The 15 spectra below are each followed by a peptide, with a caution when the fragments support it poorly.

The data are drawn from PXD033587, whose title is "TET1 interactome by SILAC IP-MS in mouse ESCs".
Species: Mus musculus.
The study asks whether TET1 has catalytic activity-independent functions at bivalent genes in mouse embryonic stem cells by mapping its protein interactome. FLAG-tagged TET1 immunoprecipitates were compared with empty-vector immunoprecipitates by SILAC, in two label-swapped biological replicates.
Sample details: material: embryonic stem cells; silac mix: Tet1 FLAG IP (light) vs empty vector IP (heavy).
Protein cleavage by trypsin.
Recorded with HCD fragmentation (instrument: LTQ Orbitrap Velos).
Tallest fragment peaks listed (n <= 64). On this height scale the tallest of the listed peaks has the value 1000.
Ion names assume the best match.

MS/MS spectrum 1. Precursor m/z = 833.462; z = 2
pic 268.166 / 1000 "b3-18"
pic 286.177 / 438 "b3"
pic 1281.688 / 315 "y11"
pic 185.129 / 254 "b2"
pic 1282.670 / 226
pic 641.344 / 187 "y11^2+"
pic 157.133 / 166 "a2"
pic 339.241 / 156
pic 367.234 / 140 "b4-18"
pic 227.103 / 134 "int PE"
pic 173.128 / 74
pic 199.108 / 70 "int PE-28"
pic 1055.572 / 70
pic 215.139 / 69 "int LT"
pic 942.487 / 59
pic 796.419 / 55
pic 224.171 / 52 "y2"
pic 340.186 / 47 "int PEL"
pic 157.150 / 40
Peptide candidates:
* ALTVPELTQQVFDAK[Label:13C(6)] 90%
Matched intensity: 81%

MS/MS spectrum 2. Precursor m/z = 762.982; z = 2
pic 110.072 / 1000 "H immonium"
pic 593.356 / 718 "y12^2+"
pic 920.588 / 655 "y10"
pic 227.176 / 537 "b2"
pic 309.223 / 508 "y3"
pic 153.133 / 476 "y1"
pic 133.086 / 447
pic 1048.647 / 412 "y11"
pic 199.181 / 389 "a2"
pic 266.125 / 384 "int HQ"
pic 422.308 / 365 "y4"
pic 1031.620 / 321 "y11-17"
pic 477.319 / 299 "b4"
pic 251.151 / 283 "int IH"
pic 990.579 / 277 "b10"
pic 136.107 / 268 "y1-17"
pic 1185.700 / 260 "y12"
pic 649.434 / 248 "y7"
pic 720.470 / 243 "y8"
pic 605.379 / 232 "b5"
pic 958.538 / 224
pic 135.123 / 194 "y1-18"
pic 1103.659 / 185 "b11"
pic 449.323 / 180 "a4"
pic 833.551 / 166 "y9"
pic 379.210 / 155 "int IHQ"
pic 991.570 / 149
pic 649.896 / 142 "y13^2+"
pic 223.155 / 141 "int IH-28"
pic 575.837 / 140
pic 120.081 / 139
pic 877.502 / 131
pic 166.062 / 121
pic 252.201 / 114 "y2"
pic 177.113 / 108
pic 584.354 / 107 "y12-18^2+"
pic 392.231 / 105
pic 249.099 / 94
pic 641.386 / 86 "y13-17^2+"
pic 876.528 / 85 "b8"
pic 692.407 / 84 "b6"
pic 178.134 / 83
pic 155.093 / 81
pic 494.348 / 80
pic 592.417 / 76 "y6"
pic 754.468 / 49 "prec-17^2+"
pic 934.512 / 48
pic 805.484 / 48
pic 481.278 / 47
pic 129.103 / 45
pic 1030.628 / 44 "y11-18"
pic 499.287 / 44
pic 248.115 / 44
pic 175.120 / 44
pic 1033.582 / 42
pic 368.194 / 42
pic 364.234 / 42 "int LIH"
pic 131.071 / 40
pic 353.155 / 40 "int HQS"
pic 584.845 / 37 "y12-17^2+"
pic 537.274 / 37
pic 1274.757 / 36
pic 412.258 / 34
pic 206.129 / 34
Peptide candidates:
* LLIHQSLAGGIIGVK[Label:13C(6)] 99%
Matched intensity: 80%

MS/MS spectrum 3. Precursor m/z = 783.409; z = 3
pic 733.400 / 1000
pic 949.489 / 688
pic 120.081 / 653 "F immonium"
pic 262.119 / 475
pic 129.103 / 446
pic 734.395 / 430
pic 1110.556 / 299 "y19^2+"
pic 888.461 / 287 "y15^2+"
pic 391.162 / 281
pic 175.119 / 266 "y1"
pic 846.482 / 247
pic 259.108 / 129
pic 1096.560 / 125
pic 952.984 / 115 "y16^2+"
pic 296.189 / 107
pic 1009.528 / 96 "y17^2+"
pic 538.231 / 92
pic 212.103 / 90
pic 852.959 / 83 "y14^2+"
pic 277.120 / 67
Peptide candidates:
* KSDLEANVEALVEE[Carbamidomethyl]SNFLKR 10%
* KSDLEANVEALVE[Carbamidomethyl]ESNFLKR 10%
* KSDLEANVE[Carbamidomethyl]ALVEESNFLKR 10%
* KSDLEANVEALVEESNFLK[Carbamidomethyl]R 5%
These differ only in where the modification sits.

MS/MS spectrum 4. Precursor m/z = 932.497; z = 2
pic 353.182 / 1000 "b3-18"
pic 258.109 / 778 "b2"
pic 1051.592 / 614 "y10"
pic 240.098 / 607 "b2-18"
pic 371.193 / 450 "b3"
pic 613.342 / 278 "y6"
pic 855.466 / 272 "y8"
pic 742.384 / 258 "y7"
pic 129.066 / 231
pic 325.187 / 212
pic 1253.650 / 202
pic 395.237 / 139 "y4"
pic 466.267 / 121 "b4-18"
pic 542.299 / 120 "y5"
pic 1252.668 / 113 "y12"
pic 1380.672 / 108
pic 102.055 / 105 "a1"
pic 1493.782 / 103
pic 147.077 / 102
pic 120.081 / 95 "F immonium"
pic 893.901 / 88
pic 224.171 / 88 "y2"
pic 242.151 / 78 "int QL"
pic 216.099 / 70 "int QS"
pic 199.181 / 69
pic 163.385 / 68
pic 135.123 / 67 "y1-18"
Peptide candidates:
* EQLLQSNPVLEAFGNAK[Label:13C(6)] 99%
Matched intensity: 82%

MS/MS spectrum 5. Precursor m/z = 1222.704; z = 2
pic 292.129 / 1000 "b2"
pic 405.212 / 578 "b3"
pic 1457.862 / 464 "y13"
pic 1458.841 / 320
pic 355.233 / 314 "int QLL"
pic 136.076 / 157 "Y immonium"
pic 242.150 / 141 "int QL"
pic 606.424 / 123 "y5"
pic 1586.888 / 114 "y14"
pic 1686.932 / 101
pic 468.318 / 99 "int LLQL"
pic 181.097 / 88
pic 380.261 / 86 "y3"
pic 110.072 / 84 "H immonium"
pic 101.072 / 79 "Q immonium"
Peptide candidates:
* YQLLQLVEPFGVISNHLILNK[Label:13C(6)] 90%
Matched intensity: 86%

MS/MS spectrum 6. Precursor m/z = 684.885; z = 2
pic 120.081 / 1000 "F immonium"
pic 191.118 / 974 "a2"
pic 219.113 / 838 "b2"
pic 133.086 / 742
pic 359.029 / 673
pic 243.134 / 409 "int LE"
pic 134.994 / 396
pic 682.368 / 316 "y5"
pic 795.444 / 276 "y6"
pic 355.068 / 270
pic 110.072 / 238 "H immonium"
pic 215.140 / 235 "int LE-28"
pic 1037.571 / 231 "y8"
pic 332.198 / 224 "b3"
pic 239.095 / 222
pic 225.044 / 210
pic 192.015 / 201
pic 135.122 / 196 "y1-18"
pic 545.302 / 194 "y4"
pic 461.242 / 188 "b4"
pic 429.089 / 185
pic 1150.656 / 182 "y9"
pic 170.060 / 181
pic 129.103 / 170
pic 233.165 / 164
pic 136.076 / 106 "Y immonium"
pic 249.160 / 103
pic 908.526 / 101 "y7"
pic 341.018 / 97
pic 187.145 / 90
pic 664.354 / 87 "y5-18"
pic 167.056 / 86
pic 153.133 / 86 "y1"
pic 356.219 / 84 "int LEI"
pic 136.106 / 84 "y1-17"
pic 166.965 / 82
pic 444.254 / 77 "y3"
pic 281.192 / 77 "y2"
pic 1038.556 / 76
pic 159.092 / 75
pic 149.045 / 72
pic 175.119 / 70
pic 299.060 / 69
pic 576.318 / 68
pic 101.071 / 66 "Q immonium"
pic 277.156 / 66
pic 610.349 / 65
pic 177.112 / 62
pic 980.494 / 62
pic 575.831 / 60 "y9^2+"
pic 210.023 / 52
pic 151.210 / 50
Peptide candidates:
* AFLEILHTYQK[Label:13C(6)] 99%
Matched intensity: 58%

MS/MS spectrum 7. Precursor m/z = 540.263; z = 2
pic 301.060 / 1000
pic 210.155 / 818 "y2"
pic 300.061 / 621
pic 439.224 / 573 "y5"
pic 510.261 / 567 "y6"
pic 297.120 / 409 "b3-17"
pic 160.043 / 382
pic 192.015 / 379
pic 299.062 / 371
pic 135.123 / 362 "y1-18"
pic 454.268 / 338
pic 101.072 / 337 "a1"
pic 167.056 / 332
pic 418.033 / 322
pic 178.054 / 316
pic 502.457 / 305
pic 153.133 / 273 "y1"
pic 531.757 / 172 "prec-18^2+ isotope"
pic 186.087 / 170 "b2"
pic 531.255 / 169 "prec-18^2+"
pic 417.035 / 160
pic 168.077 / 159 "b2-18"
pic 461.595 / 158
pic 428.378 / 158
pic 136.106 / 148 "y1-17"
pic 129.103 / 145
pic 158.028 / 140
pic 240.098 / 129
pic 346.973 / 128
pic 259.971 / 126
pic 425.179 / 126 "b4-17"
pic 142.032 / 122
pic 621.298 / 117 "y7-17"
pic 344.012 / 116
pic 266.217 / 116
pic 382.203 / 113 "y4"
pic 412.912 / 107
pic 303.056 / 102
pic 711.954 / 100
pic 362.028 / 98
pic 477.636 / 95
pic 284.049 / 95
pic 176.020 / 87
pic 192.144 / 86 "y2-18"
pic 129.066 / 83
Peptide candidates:
* QGQQQAGGDGK[Label:13C(6)] 99%
Matched intensity: 41%

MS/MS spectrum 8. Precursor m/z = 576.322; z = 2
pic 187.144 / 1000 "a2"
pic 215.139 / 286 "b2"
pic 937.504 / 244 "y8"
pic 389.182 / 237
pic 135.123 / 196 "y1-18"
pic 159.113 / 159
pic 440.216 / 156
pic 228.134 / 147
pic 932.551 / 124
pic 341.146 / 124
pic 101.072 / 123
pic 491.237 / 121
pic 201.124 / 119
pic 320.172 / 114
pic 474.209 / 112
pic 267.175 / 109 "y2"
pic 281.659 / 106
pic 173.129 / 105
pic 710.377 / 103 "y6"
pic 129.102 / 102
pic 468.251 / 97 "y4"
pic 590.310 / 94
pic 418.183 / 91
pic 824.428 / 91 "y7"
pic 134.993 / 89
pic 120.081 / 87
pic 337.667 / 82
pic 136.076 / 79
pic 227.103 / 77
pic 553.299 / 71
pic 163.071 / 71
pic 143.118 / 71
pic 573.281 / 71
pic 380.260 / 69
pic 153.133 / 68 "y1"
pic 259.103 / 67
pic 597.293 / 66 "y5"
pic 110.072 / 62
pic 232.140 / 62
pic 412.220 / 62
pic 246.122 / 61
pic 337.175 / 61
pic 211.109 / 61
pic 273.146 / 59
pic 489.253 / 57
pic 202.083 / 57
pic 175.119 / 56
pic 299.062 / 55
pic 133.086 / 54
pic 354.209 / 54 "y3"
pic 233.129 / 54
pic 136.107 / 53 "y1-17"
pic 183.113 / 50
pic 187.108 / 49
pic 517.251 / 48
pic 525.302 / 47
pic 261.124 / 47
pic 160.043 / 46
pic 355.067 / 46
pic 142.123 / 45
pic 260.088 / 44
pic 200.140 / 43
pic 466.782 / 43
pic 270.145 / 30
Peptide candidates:
* TILNLENSNK[Label:13C(6)] 99%
Matched intensity: 36%

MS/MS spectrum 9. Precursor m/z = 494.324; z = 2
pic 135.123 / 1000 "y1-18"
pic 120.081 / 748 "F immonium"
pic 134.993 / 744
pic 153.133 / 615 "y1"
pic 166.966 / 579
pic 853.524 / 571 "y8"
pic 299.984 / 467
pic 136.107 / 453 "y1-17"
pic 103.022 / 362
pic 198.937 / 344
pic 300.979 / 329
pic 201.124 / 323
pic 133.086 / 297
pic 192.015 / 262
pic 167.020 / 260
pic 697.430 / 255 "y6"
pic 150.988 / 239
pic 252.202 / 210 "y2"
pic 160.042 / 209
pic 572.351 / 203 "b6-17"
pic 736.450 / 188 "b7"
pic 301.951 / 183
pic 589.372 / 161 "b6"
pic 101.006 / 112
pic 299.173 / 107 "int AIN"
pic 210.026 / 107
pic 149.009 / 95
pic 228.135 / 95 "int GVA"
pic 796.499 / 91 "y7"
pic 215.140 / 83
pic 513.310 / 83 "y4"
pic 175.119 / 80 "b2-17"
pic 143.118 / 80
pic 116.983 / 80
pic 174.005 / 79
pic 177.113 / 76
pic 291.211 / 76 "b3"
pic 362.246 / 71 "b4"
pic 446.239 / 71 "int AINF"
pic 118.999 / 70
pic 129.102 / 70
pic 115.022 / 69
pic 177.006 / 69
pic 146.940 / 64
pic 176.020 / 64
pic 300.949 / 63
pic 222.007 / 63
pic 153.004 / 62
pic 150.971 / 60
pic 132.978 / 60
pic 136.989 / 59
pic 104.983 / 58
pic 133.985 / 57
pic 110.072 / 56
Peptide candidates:
* K[Label:13C(6)]GVAINFVK[Label:13C(6)] 99%
Matched intensity: 45%

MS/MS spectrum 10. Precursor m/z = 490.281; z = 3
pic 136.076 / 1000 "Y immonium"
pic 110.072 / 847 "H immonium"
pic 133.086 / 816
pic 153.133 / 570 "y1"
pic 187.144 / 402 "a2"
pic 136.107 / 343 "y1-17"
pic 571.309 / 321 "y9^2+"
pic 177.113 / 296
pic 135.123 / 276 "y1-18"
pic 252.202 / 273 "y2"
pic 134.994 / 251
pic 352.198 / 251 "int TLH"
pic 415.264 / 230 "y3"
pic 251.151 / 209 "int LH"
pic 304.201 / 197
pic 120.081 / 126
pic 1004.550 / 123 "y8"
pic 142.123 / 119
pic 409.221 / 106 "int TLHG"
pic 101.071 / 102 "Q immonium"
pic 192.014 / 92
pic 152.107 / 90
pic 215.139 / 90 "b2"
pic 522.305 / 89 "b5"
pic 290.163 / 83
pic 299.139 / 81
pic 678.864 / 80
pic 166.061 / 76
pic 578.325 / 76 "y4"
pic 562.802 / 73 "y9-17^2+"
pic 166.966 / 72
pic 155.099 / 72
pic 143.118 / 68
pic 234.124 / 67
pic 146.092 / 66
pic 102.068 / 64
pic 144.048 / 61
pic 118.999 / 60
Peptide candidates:
* LTLHGLQQYYVK[Label:13C(6)] 99%
Matched intensity: 65%

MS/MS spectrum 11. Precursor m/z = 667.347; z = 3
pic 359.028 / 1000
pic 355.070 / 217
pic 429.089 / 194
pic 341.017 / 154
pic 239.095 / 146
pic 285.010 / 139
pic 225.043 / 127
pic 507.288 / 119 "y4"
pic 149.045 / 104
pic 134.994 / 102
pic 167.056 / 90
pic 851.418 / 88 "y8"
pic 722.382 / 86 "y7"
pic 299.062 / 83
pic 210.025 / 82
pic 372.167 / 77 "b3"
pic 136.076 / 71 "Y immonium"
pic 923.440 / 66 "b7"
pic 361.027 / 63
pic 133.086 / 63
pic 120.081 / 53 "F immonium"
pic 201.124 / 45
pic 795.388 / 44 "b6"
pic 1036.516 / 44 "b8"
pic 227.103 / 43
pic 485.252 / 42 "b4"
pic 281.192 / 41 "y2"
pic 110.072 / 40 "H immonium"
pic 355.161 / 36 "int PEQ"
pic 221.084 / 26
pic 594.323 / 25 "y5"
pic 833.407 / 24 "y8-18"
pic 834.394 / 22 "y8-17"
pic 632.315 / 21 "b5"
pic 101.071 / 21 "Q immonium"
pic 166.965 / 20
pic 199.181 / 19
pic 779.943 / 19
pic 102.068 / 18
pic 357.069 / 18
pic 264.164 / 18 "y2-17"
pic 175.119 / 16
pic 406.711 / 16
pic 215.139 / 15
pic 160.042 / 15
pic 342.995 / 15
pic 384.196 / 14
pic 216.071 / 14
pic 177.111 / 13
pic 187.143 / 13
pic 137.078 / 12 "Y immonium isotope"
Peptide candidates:
* SFHIFYQLIEGASPEQK[Label:13C(6)] 99%
Matched intensity: 25%

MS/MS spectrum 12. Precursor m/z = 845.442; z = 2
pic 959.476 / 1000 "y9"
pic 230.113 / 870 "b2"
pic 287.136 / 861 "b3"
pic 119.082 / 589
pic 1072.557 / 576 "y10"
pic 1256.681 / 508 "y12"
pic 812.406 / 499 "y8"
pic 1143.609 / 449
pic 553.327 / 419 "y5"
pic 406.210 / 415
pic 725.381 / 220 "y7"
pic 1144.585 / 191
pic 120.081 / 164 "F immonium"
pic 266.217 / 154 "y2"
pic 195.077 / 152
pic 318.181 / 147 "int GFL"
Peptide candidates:
* TQGFLALFSGDTGEIK[Label:13C(6)] 99%
Matched intensity: 75%

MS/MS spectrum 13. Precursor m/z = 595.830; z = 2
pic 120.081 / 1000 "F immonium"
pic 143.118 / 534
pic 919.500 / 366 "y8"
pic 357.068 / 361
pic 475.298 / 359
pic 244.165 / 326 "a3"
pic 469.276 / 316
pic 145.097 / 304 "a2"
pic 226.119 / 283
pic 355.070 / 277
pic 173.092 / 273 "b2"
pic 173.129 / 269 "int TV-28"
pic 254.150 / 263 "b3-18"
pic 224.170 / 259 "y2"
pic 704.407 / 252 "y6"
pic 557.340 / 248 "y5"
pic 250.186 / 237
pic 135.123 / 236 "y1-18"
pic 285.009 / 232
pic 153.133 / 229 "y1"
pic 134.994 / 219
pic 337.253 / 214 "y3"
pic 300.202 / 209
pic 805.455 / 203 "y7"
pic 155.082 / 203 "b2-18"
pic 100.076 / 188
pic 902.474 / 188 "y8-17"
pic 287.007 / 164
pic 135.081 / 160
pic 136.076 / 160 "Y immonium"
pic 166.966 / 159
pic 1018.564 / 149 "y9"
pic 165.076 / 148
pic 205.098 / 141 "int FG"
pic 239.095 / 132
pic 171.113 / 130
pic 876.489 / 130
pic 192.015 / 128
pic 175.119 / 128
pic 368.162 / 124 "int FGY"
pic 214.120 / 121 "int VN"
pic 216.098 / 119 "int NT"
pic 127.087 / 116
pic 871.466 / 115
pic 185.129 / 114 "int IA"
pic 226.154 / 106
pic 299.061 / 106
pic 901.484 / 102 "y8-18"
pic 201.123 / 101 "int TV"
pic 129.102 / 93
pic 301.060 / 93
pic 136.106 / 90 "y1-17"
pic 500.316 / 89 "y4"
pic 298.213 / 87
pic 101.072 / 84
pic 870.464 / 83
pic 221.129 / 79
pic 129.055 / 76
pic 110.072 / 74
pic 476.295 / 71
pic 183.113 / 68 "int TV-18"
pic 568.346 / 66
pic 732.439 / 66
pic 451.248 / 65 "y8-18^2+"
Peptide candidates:
* ATVNTFGYIAK[Label:13C(6)] 99%
Matched intensity: 52%

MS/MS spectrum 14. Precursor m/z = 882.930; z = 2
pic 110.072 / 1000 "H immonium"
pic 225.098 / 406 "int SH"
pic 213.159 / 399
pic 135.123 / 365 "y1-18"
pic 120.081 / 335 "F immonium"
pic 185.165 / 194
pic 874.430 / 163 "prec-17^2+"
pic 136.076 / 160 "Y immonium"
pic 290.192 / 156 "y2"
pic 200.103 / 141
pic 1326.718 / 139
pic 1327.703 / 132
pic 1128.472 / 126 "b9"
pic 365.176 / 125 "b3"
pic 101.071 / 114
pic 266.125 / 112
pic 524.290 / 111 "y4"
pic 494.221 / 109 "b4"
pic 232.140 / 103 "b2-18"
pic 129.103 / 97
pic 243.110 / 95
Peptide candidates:
* K[Label:13C(6)]DDEENYLDLFSHK[Label:13C(6)] 85%
Matched intensity: 69%

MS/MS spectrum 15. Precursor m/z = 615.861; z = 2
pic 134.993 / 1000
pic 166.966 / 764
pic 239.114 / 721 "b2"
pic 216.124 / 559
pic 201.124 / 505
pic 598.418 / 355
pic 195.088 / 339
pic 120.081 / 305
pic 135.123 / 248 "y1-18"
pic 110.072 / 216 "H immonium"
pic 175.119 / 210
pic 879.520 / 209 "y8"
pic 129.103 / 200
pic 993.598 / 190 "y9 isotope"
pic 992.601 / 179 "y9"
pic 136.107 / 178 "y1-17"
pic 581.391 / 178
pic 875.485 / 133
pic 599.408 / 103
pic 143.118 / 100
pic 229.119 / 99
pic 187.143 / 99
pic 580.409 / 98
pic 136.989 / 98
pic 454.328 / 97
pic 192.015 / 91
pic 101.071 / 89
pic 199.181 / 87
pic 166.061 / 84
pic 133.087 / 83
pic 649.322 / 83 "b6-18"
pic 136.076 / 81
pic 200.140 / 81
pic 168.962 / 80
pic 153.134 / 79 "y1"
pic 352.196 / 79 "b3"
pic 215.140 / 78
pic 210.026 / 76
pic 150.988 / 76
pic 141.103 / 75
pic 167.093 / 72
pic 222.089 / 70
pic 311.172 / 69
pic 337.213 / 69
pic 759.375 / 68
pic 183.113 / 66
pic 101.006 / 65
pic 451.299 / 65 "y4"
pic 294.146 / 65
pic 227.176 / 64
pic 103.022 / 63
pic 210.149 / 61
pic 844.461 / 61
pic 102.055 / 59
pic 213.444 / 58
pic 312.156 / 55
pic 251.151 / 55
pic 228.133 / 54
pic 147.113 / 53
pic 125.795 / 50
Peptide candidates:
* THIDTVINALK[Label:13C(6)] 65%